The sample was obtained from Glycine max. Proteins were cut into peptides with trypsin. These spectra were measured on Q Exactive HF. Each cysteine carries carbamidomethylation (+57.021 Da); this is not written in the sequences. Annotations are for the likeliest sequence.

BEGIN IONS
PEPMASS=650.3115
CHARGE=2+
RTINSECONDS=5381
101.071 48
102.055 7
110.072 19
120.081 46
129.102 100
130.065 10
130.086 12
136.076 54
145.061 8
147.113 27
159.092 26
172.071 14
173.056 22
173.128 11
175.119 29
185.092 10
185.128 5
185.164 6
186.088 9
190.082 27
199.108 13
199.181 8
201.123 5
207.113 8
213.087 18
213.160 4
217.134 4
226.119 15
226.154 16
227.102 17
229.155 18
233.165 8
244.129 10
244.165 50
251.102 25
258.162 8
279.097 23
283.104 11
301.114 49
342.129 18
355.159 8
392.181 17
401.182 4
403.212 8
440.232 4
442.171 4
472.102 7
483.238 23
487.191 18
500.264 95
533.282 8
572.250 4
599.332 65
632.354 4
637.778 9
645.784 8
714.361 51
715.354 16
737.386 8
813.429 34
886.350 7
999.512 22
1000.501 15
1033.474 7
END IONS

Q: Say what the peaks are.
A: y1 +R at 175.119; y3 +PM at 403.212; y4 +P at 500.264; y5 +V at 599.332; y6 +D at 714.361; y7 +V at 813.429; y8 +W at 999.512; b2 +DG at 173.056; b3 +Q at 301.114; b4 +W at 487.191; y4-NH3 at 483.238; b3-H2O at 283.104; a2 at 145.061; internal WVD at 401.182; imm Q at 101.071; imm W at 159.092

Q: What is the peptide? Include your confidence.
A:
1) DGQWVDVPPMR (secure)

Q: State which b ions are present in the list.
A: b2, b3 and b4.

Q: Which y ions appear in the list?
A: y1, y3, y4, y5, y6, y7 and y8.